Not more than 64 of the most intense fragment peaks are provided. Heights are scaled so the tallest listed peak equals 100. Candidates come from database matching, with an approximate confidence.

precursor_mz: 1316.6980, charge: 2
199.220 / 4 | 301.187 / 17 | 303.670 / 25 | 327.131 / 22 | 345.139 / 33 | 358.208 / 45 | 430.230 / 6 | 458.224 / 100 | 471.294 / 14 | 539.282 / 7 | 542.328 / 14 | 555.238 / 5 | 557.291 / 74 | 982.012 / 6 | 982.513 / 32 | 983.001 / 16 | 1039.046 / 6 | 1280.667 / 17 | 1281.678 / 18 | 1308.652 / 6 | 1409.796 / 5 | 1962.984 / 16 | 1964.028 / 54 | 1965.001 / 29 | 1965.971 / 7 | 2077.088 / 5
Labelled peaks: 301.187 [y3]; 358.208 [y4]; 471.294 [y5]; 542.328 [y6]; 1280.667 [y13]; 1962.984 [y20]; 982.012 [y20++]; 345.139 [b4]; 458.224 [b5]; 557.291 [b6]; 327.131 [b4-H2O]; 539.282 [b6-H2O]; 430.230 [a5]; 555.238 [int(PDAAAE)]; 1281.678 [y13 isotope]
Peptide: [Formyl]-TASGIVIPDAAAEKPDQGEVLAIGPGK
Estimated confidence: 0.30
Other possibilities: something unlisted, probability 0.70

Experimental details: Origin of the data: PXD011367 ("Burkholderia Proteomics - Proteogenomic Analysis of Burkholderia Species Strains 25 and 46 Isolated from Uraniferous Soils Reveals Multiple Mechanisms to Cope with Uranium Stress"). Sample from Burkholderia sp. H5.7(2011). Experimental condition: strain: SRS-46; genome: SAMN08567954; material: cells; treatment: untreated (no uranium); dose: 0 µM uranium; time: 1 day; medium: 4 M medium with 0.04% yeast extract. The proteins underwent trypsin digestion. Data were collected on Q Exactive.